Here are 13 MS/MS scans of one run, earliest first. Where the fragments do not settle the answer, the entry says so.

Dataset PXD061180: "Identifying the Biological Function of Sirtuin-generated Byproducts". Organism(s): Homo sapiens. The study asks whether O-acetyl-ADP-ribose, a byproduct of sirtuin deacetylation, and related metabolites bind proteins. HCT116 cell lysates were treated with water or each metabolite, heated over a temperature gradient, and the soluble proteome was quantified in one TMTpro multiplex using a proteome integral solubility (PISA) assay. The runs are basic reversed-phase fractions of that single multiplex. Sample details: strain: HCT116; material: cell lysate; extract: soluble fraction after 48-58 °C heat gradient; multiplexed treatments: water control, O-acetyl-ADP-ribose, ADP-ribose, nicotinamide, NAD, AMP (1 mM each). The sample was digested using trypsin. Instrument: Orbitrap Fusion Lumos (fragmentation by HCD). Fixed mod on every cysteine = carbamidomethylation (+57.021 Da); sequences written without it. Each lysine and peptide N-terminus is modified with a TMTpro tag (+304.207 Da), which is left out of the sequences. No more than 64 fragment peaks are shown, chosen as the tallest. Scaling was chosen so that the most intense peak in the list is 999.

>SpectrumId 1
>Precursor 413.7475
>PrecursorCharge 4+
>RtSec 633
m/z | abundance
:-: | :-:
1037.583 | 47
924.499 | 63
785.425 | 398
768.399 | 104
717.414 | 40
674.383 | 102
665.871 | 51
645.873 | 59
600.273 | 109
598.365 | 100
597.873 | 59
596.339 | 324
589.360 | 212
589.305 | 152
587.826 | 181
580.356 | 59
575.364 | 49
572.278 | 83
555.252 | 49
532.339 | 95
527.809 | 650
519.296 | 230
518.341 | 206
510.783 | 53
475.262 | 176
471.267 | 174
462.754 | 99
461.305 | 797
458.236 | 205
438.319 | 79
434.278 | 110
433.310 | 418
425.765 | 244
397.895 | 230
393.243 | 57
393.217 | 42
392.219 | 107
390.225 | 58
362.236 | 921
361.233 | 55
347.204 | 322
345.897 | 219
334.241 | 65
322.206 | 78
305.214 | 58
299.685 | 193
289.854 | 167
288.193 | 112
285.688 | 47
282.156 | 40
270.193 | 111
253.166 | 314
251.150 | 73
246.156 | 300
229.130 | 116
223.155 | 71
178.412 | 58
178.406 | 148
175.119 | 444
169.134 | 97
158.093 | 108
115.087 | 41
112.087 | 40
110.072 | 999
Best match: GVHLRPVNQTAR
Certainty: 0.99
Ion assignments: 175.119 is y1 +R | 246.156 is y2 +A | 347.204 is y3 +T | 475.262 is y4 +Q | 589.305 is y5 +N | 785.425 is y7 +PV | 393.217 is y7++ | 471.267 is y8++ +R | 527.809 is y9++ +L | 596.339 is y10++ +H | 397.895 is y10+++ | 645.873 is y11++ +V | 362.236 is b1 +G | 461.305 is b2 +V | 598.365 is b3 +H | 299.685 is b3++ | 434.278 is b5++ +LR | 289.854 is b5+++ | 322.206 is b6+++ +P | 532.339 is b7++ +V | 589.360 is b8++ +N | 393.243 is b8+++ | 158.093 is y1-NH3 | 229.130 is y2-NH3 | 458.236 is y4-NH3 | 572.278 is y5-NH3 | 768.399 is y7-NH3 | 924.499 is y8-NH3 | 462.754 is y8-NH3++ | 1037.583 is y9-NH3 | 519.296 is y9-NH3++ | 587.826 is y10-NH3++ | 580.356 is b3-H2O | 425.765 is b5-NH3++ | 334.241 is a1 | 433.310 is a2 | 223.155 is int. HL-CO | 251.150 is int. HL | 270.193 is int. LR | 110.072 is imm H | 112.087 is imm R-NH3 | 305.214 is tag ion

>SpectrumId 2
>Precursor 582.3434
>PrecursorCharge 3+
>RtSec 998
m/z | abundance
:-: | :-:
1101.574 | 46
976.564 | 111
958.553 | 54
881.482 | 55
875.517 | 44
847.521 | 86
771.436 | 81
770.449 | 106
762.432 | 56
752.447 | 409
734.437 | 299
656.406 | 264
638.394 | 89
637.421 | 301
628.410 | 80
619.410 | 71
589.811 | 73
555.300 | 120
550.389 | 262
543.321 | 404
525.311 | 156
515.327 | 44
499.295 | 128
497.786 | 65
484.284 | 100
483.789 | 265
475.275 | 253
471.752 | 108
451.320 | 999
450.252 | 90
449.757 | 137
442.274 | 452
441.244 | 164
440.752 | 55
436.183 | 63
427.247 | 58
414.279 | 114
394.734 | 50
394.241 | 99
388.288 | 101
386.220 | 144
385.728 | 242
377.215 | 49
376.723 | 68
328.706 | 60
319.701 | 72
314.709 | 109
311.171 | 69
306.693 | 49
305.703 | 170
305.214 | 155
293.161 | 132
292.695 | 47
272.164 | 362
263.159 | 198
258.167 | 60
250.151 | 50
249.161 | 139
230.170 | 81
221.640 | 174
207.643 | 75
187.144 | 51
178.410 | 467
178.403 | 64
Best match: no reliable match

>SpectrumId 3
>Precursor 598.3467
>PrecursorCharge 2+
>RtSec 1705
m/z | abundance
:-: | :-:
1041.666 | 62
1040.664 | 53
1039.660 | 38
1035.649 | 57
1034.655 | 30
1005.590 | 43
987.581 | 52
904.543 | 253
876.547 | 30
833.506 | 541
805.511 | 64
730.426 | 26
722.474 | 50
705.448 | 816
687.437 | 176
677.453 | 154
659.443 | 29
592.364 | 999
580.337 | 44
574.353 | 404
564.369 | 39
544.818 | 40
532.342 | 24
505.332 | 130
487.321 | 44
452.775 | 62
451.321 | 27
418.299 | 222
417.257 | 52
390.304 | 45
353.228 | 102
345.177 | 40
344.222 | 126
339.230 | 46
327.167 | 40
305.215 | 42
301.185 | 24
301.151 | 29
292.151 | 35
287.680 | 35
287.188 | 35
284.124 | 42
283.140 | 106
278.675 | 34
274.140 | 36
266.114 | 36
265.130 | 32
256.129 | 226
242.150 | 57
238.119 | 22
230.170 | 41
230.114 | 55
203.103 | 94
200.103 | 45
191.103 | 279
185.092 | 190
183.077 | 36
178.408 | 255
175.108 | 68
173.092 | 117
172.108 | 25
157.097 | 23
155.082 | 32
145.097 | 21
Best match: ISSIQATTA
Certainty: 0.99
Ion assignments: 191.103 is y2 +TA | 292.151 is y3 +T | 418.299 is b1 +I | 505.332 is b2 +S | 592.364 is b3 +S | 705.448 is b4 +I | 833.506 is b5 +Q | 904.543 is b6 +A | 1005.590 is b7 +T | 173.092 is y2-H2O | 274.140 is y3-H2O | 345.177 is y4-H2O | 487.321 is b2-H2O | 574.353 is b3-H2O | 687.437 is b4-H2O | 987.581 is b7-H2O | 390.304 is a1 | 564.369 is a3 | 677.453 is a4 | 805.511 is a5 | 876.547 is a6 | 172.108 is int. QA-CO | 175.108 is int. TT-CO | 185.092 is int. TT-H2O | 200.103 is int. QA | 203.103 is int. TT | 242.150 is int. IQ | 283.140 is int. QAT-H2O | 301.151 is int. QAT | 305.215 is tag ion

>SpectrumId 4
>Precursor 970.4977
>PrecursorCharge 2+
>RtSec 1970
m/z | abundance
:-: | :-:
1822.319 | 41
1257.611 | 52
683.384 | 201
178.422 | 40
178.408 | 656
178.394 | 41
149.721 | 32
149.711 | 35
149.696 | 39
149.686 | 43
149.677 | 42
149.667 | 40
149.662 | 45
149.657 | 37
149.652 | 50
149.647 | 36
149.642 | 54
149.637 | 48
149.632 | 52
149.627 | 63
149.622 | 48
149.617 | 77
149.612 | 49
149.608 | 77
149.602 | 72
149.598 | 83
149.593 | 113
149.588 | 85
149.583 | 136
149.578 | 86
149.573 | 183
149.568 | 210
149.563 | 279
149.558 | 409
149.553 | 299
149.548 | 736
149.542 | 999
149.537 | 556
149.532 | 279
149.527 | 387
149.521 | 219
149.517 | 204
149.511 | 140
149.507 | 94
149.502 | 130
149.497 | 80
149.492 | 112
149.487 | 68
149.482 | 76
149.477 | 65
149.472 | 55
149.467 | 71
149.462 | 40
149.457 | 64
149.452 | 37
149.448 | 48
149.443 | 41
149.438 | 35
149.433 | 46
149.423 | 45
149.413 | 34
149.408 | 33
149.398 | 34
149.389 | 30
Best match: CTFALSTGDPSQPVR
Certainty: 0.35
Other candidates: anything else (confidence 0.65)
Ion assignments: 683.384 is y6 | 1257.611 is b9

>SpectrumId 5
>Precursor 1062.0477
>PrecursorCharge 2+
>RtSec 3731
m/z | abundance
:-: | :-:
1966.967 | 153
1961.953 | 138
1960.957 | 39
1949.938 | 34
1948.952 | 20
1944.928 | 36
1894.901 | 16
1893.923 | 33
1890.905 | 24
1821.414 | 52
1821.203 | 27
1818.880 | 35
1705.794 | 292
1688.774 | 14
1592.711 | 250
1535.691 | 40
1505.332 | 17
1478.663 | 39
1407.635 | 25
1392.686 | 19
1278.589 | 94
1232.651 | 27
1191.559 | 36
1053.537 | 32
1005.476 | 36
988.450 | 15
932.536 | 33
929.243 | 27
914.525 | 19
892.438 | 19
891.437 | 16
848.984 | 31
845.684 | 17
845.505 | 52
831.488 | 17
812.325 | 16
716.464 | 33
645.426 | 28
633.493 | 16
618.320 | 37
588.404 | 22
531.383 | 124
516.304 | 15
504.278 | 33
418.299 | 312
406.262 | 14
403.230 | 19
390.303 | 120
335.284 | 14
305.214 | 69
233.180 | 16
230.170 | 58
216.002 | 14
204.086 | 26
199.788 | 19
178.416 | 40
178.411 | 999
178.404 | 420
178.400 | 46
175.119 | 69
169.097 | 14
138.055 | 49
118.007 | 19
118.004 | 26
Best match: IIGGAESWNCLNTVER
Certainty: 0.99
Ion assignments: 175.119 is y1 +R | 403.230 is y3 +VE | 504.278 is y4 +T | 618.320 is y5 +N | 891.437 is y7 +CL | 1005.476 is y8 +N | 1191.559 is y9 +W | 1278.589 is y10 +S | 1407.635 is y11 +E | 1478.663 is y12 +A | 1535.691 is y13 +G | 1592.711 is y14 +G | 1705.794 is y15 +I | 418.299 is b1 +I | 531.383 is b2 +I | 588.404 is b3 +G | 645.426 is b4 +G | 716.464 is b5 +A | 845.505 is b6 +E | 932.536 is b7 +S | 1232.651 is b9 +WN | 1392.686 is b10 +C | 988.450 is y8-NH3 | 1688.774 is y15-NH3 | 914.525 is b7-H2O | 390.303 is a1 | 1053.537 is parent-NH3++ | 305.214 is tag ion

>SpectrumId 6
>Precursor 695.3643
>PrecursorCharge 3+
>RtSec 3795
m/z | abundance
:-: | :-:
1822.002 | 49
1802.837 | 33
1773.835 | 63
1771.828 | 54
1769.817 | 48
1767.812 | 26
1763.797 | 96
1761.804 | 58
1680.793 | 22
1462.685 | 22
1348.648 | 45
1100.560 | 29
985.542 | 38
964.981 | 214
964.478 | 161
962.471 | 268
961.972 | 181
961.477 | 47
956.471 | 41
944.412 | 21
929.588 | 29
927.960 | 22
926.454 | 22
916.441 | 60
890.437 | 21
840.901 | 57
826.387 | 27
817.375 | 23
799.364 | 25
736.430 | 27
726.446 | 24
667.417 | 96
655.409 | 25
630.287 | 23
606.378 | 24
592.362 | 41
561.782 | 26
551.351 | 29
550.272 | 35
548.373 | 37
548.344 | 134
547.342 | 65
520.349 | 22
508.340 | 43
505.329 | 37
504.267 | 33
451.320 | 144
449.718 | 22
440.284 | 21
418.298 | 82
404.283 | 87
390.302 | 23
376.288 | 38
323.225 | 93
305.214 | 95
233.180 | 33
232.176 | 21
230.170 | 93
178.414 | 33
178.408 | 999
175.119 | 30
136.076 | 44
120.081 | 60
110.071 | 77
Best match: VFANPEDCVAFGK plus a sodium ion in place of a proton (+21.982 Da), site not determined
Certainty: 0.90
Ion assignments: 451.320 is y1 +K | 508.340 is y2 +G | 655.409 is y3 +F | 726.446 is y4 +A | 985.542 is y6 +CV | 1348.648 is y9 +PE[Cation:Na]D | 1462.685 is y10 +N | 1680.793 is y12 +FA | 840.901 is y12++ | 404.283 is b1 +V | 551.351 is b2 +F | 736.430 is b4 +AN | 376.288 is a1 | 120.081 is imm F | 305.214 is tag ion

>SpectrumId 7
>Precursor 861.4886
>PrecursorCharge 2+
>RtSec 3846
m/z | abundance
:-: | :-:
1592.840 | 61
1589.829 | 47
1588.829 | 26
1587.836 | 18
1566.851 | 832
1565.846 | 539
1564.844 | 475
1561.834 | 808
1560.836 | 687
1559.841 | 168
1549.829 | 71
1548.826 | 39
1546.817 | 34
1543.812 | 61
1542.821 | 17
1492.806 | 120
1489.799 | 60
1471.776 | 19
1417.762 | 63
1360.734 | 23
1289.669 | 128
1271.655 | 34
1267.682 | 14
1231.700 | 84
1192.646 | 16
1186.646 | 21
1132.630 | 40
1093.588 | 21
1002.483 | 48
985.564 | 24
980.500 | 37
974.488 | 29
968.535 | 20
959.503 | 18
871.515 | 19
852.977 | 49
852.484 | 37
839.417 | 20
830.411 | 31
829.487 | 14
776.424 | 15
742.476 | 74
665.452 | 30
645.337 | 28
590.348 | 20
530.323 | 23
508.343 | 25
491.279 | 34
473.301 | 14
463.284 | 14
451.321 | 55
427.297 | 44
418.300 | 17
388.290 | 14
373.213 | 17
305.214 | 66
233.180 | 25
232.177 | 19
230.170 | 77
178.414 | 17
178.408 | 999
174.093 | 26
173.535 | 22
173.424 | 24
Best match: unknown

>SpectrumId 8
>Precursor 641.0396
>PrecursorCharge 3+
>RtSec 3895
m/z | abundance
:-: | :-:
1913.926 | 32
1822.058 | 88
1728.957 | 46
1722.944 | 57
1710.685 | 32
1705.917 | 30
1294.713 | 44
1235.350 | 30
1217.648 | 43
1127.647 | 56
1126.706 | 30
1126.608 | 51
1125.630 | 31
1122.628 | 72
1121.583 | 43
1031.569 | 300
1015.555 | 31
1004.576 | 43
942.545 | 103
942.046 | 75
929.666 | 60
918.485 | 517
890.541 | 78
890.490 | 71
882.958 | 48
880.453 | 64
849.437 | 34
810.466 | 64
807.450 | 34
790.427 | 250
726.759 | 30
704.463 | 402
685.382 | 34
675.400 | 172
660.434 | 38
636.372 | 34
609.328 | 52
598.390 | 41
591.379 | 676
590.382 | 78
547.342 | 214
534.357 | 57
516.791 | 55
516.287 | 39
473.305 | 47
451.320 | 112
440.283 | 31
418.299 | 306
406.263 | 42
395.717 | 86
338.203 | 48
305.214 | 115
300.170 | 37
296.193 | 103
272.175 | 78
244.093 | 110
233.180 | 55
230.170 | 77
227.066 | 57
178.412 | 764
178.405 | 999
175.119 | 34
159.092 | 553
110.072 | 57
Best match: LEQDQLWIGT[Dehydrated]K
Certainty: 0.90
Ion assignments: 451.320 is y1 +K | 534.357 is y2 +T[Dehydrated] | 591.379 is y3 +G | 296.193 is y3++ | 704.463 is y4 +I | 890.541 is y5 +W | 418.299 is b1 +L | 547.342 is b2 +E | 675.400 is b3 +Q | 790.427 is b4 +D | 918.485 is b5 +Q | 1031.569 is b6 +L | 1217.648 is b7 +W | 890.490 is a5 | 244.093 is int. QD | 272.175 is int. LW-CO | 300.170 is int. LW | 159.092 is imm W | 305.214 is tag ion

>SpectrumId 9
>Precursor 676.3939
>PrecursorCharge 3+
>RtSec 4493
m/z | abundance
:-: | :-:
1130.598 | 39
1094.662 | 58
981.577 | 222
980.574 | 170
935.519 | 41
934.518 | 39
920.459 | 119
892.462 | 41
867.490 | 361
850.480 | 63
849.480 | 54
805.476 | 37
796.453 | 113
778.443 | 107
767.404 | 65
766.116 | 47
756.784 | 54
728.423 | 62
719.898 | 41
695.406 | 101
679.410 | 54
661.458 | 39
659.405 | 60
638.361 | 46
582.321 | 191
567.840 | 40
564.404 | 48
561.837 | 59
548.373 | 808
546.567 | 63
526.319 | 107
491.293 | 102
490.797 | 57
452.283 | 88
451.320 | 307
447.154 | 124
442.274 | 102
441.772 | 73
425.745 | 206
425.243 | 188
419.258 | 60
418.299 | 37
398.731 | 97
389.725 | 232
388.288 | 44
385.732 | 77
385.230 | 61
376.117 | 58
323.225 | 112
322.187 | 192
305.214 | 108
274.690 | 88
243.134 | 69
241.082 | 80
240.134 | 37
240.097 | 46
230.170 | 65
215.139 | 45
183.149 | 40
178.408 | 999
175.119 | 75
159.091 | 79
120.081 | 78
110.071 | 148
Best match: NYITAIIEEQPK
Certainty: 0.99
Ion assignments: 451.320 is y1 +K | 548.373 is y2 +P | 274.690 is y2++ | 805.476 is y4 +EQ | 934.518 is y5 +E | 419.258 is b1 +N | 582.321 is b2 +Y | 695.406 is b3 +I | 796.453 is b4 +T | 867.490 is b5 +A | 980.574 is b6 +I | 659.405 is y3-NH3 | 778.443 is b4-H2O | 849.480 is b5-H2O | 305.214 is tag ion | 935.519 is y5 isotope

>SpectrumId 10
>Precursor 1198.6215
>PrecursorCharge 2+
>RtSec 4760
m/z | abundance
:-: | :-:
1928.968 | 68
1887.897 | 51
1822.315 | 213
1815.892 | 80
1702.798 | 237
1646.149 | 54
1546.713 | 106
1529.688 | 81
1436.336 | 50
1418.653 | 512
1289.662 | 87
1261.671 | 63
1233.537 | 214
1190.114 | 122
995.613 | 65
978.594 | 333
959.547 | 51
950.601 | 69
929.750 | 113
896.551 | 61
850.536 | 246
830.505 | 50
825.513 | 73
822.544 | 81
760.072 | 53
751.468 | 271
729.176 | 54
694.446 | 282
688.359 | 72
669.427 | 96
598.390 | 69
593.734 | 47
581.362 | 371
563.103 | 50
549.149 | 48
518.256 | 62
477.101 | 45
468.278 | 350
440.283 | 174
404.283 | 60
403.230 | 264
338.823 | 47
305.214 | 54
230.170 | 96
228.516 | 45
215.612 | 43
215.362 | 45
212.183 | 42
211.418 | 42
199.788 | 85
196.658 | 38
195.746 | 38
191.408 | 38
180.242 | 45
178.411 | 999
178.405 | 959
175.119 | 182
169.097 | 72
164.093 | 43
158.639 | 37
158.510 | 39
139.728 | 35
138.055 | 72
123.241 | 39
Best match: YLLGVQPAW[Dioxidation]GSAEAVDIDR
Certainty: 0.80
Other candidates: anything else (confidence 0.20)
Ion assignments: 175.119 is y1 +R | 403.230 is y3 +ID | 518.256 is y4 +D | 688.359 is y6 +AV | 1418.653 is y13 | 1546.713 is y14 +Q | 1702.798 is y16 +GV | 1815.892 is y17 +L | 1928.968 is y18 +L | 468.278 is b1 +Y | 581.362 is b2 +L | 694.446 is b3 +L | 751.468 is b4 +G | 850.536 is b5 +V | 978.594 is b6 +Q | 1233.537 is y11-NH3 | 1529.688 is y14-NH3 | 440.283 is a1 | 822.544 is a5 | 950.601 is a6 | 1190.114 is parent-NH3++ | 169.097 is int. PA | 305.214 is tag ion

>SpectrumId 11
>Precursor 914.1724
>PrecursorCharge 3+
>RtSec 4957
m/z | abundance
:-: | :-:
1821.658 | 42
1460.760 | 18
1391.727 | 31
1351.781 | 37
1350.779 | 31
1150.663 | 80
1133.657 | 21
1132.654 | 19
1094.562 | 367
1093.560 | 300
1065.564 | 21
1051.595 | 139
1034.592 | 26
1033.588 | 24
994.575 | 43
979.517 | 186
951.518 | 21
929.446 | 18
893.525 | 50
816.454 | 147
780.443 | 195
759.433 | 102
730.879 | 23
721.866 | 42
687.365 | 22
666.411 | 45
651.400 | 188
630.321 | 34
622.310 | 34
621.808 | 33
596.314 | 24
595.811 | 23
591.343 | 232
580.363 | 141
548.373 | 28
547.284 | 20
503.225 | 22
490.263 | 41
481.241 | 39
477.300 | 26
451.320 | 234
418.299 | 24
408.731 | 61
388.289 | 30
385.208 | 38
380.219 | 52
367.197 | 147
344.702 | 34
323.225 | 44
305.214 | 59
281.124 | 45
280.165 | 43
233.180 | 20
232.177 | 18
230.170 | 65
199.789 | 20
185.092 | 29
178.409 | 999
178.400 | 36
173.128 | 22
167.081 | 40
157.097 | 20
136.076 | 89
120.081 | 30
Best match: TANPAGYNPSISIVGTLEAEK
Certainty: 0.99
Ion assignments: 451.320 is y1 +K | 580.363 is y2 +E | 651.400 is y3 +A | 780.443 is y4 +E | 893.525 is y5 +L | 994.575 is y6 +T | 1051.595 is y7 +G | 1150.663 is y8 +V | 1350.779 is y10 +SI | 477.300 is b2 +TA | 591.343 is b3 +N | 759.433 is b5 +PA | 816.454 is b6 +G | 979.517 is b7 +Y | 1093.560 is b8 +N | 1033.588 is y7-H2O | 1132.654 is y8-H2O | 951.518 is a7 | 1065.564 is a8 | 157.097 is int. VG | 167.081 is int. PS-H2O | 185.092 is int. PS | 385.208 is int. PSIS | 503.225 is int. PAGYN | 136.076 is imm Y | 305.214 is tag ion | 1034.592 is y7-H2O isotope | 1094.562 is b8 isotope | 1133.657 is y8-H2O isotope | 1351.781 is y10 isotope

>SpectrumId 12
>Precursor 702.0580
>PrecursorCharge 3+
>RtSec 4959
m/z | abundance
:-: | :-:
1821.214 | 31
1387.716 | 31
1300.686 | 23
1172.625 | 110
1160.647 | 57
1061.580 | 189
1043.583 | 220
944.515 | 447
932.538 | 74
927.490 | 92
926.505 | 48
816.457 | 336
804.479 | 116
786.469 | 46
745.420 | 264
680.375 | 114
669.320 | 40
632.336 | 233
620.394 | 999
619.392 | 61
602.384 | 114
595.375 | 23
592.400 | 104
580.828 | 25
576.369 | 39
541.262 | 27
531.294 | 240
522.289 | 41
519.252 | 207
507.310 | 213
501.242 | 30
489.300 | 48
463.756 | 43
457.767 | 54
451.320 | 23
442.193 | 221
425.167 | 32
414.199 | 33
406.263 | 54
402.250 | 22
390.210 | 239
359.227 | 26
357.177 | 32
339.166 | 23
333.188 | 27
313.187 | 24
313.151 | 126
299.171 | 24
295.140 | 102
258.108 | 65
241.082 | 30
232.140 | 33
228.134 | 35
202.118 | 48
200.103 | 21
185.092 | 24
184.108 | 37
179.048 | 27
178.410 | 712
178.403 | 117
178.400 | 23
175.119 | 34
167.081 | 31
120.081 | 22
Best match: TTLPSQEVQALLEGTGR
Certainty: 0.99
Ion assignments: 175.119 is y1 +R | 232.140 is y2 +G | 333.188 is y3 +T | 390.210 is y4 +G | 519.252 is y5 +E | 632.336 is y6 +L | 745.420 is y7 +L | 816.457 is y8 +A | 944.515 is y9 +Q | 1043.583 is y10 +V | 1172.625 is y11 +E | 1300.686 is y12 +Q | 1387.716 is y13 +S | 406.263 is b1 +T | 507.310 is b2 +T | 620.394 is b3 +L | 804.479 is b5 +PS | 932.538 is b6 +Q | 1061.580 is b7 +E | 1160.647 is b8 +V | 501.242 is y5-H2O | 926.505 is y9-H2O | 927.490 is y9-NH3 | 463.756 is y9-H2O++ | 489.300 is b2-H2O | 602.384 is b3-H2O | 786.469 is b5-H2O | 592.400 is a3 | 167.081 is int. PS-H2O | 185.092 is int. PS | 200.103 is int. QA | 228.134 is int. VQ | 258.108 is int. QE | 295.140 is int. PSQ-H2O | 299.171 is int. VQA | 313.151 is int. PSQ | 313.187 is int. QAL | 339.166 is int. QEV-H2O | 357.177 is int. QEV | 442.193 is int. PSQE | 541.262 is int. PSQEV | 669.320 is int. PSQEVQ

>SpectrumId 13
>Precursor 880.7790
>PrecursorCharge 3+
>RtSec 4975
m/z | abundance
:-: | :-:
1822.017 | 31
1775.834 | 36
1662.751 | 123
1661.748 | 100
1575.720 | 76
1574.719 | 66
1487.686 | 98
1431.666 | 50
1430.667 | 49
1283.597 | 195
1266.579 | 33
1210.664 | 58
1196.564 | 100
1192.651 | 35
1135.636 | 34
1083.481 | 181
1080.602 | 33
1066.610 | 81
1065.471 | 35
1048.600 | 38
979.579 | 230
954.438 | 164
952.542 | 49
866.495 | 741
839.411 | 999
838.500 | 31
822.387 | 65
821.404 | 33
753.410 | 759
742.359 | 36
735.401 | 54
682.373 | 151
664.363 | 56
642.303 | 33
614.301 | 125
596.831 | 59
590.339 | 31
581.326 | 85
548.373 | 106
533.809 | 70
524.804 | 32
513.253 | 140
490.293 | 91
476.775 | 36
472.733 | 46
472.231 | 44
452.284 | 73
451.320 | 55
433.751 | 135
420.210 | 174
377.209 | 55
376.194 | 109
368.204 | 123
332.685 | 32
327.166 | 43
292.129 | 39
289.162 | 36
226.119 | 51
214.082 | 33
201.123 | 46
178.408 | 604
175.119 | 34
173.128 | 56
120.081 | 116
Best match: FETALLSSGFSLEDPQTHSNR
Certainty: 0.99
Ion assignments: 175.119 is y1 +R | 289.162 is y2 +N | 376.194 is y3 +S | 513.253 is y4 +H | 614.301 is y5 +T | 742.359 is y6 +Q | 839.411 is y7 +P | 420.210 is y7++ | 954.438 is y8 +D | 1083.481 is y9 +E | 1196.564 is y10 +L | 1283.597 is y11 +S | 642.303 is y11++ | 1430.667 is y12 +F | 1487.686 is y13 +G | 1574.719 is y14 +S | 1661.748 is y15 +S | 452.284 is b1 +F | 581.326 is b2 +E | 682.373 is b3 +T | 753.410 is b4 +A | 866.495 is b5 +L | 979.579 is b6 +L | 1066.610 is b7 +S | 1210.664 is b9 +SG | 821.404 is y7-H2O | 822.387 is y7-NH3 | 1065.471 is y9-H2O | 1266.579 is y11-NH3 | 664.363 is b3-H2O | 735.401 is b4-H2O | 1048.600 is b7-H2O | 1135.636 is b8-H2O | 1192.651 is b9-H2O | 838.500 is a5 | 173.128 is int. LS-CO | 201.123 is int. LS | 226.119 is int. PQ | 292.129 is int. SGF | 327.166 is int. PQT | 120.081 is imm F | 1431.666 is y12 isotope | 1575.720 is y14 isotope | 1662.751 is y15 isotope